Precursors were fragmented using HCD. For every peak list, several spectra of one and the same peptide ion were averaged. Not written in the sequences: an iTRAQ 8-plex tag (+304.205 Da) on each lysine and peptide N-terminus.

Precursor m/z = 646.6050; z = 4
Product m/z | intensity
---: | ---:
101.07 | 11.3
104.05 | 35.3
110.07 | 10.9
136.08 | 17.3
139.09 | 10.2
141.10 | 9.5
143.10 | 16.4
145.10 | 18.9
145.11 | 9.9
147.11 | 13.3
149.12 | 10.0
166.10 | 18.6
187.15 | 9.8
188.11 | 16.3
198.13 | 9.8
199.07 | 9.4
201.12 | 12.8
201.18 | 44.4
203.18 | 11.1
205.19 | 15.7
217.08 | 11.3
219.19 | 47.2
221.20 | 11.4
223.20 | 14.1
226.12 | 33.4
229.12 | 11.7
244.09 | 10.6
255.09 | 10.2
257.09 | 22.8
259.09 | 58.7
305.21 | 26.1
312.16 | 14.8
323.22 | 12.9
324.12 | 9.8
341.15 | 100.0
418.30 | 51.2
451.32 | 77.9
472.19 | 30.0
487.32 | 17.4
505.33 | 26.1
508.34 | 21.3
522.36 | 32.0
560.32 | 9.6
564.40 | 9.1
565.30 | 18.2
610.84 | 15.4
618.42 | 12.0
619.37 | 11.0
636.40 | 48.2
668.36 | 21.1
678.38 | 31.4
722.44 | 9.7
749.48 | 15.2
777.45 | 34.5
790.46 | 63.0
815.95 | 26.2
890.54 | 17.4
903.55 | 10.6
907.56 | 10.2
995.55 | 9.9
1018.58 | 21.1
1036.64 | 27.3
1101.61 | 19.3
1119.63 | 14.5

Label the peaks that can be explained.
451.32,y_1+
522.36,y_2+
636.40,y_3+
749.48,y_4+
995.55,y_6+
610.84,y_8++
418.30,b_1+
505.33,b_2+
618.42,b_3+
790.46,b_5+
903.55,b_6+
1018.58,b_7+
1119.63,b_8+
619.37,y_3-NH3+
487.32,b_2-H2O+
1101.61,b_8-H2O+
341.15,internal PQD
472.19,internal MPQD
101.07,imm. Q
104.05,imm. M
305.21,tag ion

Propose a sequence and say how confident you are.
LSLGDLDTLMPQDMINAK [0.99]